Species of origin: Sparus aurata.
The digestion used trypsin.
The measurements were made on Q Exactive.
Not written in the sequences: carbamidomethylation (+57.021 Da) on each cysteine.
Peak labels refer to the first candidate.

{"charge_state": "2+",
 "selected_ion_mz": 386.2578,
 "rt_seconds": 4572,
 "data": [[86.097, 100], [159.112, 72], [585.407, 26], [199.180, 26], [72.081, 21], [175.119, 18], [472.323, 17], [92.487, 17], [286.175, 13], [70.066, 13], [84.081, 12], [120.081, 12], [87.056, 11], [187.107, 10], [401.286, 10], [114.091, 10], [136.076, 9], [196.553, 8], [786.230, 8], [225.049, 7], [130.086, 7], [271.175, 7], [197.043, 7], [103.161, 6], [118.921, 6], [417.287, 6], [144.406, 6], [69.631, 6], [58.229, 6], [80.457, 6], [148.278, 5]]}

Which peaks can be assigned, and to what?
175.12 = y_1; 401.29 = y_3; 472.32 = y_4; 585.41 = y_5; 187.11 = b_2; 271.18 = y_2-NH3; 159.11 = a_2; 72.08 = imm(V); 86.10 = imm(L/I)

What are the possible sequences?
SVIALLR (good)

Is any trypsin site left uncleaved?
Count: 0.